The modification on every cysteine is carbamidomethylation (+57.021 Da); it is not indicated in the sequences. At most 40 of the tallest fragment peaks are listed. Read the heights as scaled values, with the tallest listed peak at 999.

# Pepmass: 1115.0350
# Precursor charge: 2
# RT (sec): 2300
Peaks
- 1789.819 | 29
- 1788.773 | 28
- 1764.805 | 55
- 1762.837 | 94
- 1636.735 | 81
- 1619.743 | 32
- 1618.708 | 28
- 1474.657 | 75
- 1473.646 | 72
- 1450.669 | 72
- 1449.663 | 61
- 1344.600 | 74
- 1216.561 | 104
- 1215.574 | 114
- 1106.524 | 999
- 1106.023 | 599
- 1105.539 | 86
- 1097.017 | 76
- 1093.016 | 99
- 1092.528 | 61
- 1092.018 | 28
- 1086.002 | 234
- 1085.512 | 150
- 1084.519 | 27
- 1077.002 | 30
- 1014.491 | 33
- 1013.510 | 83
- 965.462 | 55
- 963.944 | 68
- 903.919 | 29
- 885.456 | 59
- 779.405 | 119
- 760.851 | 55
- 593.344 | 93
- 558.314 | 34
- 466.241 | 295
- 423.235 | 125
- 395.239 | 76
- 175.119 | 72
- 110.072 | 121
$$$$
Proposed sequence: [Acetyl]-ATLHKYEESYGEALEGFSR (confidence 0.90)
Backbone bonds with an ion: 9 of 18; Protein's organism: Homo sapiens; Stretches of unproven order: A1-H4, S9-Y10, G11-E12, A13-E15, G16-S18
Marked peaks: {"175.119": "y(1) +R", "466.241": "y(4) +GFS", "779.405": "y(7) +ALE", "965.462": "y(9) +GE", "1215.574": "y(11) +SY", "1344.600": "y(12) +E", "1473.646": "y(13) +E", "1636.735": "y(14) +Y", "1764.805": "y(15) +K", "593.344": "b(5)", "885.456": "b(7) +YE", "1014.491": "b(8) +E", "1450.669": "b(12)", "1618.708": "y(14)-H2O", "1106.023": "parent-H2O++", "1106.524": "parent-NH3++", "110.072": "imm. H", "1474.657": "y(13) 13C"}

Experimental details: In terms of species, the sample is from Homo sapiens. The proteins underwent trypsin digestion. The peptide ions were fragmented by HCD.